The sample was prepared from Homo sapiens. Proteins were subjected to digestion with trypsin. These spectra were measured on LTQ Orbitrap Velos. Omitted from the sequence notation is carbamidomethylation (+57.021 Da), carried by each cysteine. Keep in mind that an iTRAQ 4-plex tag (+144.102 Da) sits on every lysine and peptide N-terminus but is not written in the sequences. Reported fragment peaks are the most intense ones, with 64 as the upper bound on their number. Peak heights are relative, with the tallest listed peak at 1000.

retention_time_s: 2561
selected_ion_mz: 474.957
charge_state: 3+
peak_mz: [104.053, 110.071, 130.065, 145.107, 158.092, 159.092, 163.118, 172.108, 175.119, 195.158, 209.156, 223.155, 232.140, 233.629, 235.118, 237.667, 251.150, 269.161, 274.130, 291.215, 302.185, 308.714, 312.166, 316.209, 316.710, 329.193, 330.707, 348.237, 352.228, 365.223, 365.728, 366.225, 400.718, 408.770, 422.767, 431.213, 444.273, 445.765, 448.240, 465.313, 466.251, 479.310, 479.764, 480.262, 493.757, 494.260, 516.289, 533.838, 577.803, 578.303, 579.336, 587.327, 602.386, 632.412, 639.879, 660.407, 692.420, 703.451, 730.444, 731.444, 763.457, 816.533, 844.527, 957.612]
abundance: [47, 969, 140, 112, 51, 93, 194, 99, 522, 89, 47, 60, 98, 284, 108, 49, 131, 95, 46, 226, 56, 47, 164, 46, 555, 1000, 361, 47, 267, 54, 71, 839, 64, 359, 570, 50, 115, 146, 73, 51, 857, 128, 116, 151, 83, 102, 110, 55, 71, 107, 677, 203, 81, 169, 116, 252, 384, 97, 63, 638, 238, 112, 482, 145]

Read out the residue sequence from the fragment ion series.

Given a precursor m/z of 474.957 and a charge of 3+, the neutral mass equals 1421.849 Da.

y ions in order from the C-terminus, measured from water plus a proton (19.018):
y1 175.119: +156.101 = R
y2 232.140: +57.021 = G
y3 329.193: +97.053 = P
y4 466.251: +137.058 = H
y5 579.336: +113.085 = L/I
y6 692.420: +113.084 = L/I
y7 763.457: +71.037 = A
Interval from the last y ion to the full peptide (MH+): 659.40 = an unread stretch

b series, N-terminal end first, starting from the mass of a proton (1.007):
b(n) 660.407: +659.400 = an unread stretch
b(n) 731.444: +71.037 = A
b(n) 844.527: +113.083 = L/I
b(n) 957.612: +113.085 = L/I

Combined: (659.400 Da)ALLHPGR. These steps give only the mass of each gap. Each L may be isoleucine.

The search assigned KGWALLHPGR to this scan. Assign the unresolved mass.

659.400 = [+144.1021]-K[+144.1021]GW (calculated 659.400)
Its calculated mass is 1421.850 Da, and the precursor gives 1421.849.

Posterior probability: 0.99
Peak assignments:
* 175.119 = y1+
* 232.140 = y2+
* 329.193 = y3+
* 466.251 = y4+
* 233.629 = y4++
* 579.336 = y5+
* 692.420 = y6+
* 763.457 = y7+
* 209.156 = b1++
* 237.667 = b2++
* 660.407 = b3+
* 330.707 = b3++
* 731.444 = b4+
* 366.225 = b4++
* 844.527 = b5+
* 422.767 = b5++
* 957.612 = b6+
* 479.310 = b6++
* 158.092 = y1-NH3+
* 312.166 = y3-NH3+
* 448.240 = y4-H2O+
* 632.412 = a3+
* 703.451 = a4+
* 816.533 = a5+
* 223.155 = int(LH-CO)
* 235.118 = int(HP)
* 251.150 = int(LH)
* 110.071 = imm H
* 159.092 = imm W
* 145.107 = whole tag